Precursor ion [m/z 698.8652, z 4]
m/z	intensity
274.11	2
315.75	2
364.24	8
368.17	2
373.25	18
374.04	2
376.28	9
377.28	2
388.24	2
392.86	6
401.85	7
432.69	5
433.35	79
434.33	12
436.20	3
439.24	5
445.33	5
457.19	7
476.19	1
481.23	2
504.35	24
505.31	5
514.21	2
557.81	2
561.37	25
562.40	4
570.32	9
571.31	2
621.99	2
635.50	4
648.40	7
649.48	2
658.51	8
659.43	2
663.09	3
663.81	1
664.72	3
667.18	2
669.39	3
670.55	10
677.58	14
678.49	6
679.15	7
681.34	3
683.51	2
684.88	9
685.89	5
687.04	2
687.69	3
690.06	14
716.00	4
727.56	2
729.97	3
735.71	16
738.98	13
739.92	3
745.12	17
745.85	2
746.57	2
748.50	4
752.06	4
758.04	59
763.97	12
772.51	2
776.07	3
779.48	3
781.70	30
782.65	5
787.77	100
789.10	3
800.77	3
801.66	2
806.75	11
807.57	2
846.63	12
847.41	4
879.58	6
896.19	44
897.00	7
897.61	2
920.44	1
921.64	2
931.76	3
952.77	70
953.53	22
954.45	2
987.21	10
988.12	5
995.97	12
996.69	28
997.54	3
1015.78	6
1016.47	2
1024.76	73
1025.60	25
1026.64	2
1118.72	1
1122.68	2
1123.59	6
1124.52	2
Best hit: (ac)-M(ox)EAATHQVGMAGPRPVVLSGPSGAGK(tmt), probability 60% / (ac)-MEAATHQVGM(ox)AGPRPVVLSGPSGAGK(tmt), probability 40%
These differ only in where the modification sits.
Protein match: Guanylate kinase (Guk1, E9Q7K1)
Assignments (first sequence): 376.28 [y1], 433.35 [y2], 504.35 [y3], 561.37 [y4], 648.40 [y5], 373.25 [y6^2], 776.07 [y14^2], 670.55 [b13^2], 748.50 [b14^2], 846.63 [b16^2], 896.19 [b17^2], 952.77 [b18^2], 995.97 [b19^2], 1024.76 [b20^2], 763.97 [b23^3], 806.75 [b25^3], 987.21 [b19-18^2], 787.77 [b24^3 or b15-18^2], 377.28 [y1 isotope], 434.33 [y2 isotope], 505.31 [y3 isotope], 649.48 [y5 isotope]

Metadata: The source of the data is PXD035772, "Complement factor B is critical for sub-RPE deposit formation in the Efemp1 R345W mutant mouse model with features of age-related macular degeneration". The sample under study is from Mus musculus. The proteins underwent trypsin digestion. For these measurements the instrument was Orbitrap Fusion Lumos and fragmentation was done by CID. Fragment m/z values are accurate only to about 0.5.